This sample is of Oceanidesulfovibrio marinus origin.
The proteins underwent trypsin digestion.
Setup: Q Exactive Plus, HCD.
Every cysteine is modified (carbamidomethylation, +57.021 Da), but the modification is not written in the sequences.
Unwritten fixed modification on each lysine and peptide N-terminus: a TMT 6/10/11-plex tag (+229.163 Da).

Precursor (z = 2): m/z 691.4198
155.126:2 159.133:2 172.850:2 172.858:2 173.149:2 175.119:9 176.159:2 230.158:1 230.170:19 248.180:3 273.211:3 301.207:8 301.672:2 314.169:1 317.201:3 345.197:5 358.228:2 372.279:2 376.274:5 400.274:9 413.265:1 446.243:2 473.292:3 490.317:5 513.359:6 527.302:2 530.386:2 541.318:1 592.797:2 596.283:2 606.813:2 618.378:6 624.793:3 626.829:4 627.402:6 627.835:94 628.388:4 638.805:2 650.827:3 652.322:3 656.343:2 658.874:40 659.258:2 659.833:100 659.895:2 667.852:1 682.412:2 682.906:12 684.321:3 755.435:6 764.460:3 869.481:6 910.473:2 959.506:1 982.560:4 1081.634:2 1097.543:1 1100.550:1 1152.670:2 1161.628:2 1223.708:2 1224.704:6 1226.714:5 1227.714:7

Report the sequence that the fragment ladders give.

The precursor ion (m/z 691.4198, charge 2+) has a neutral mass of 1380.825 Da.

y-ion ladder, read starting at the C-terminus, from H2O plus a proton (19.018):
y1 376.274: +357.256 = K(+229.16)
y2 490.317: +114.043 = N
y3 618.378: +128.061 = Q
y4 755.435: +137.057 = H
y5 869.481: +114.046 = N
y6 982.560: +113.079 = L/I
y7 1081.634: +99.074 = V
Between the last y ion and the whole peptide (MH+): 300.20 = A with the terminal +229.16

Stepping through the b ions from the N-terminus, beginning from a proton (1.007):
b1 301.207: +300.200 = A with the terminal +229.16
b2 400.274: +99.067 = V
b3 513.359: +113.085 = L/I
b4 627.402: +114.043 = N
b5 764.460: +137.058 = H
Whole peptide (MH+, less water) minus the last b ion: 599.36 = an unread stretch

The matching sequence is AVLNHQNK, which has a calculated mass of 1380.824 Da. Caveat: nothing in these steps tells L from I.

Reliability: 0.99
Peak identities: 230.170 = intact tag, 682.906 = prec-NH3^2, 400.274 = b2, 301.207 = b1, 513.359 = b3, 755.435 = y4, 627.402 = b4, 869.481 = y5, 618.378 = y3, 376.274 = y1, 490.317 = y2, 982.560 = y6, 473.292 = y2-NH3, 764.460 = b5, 273.211 = a1, 372.279 = a2, 682.412 = prec-H2O^2, 1081.634 = y7, 541.318 = y7^2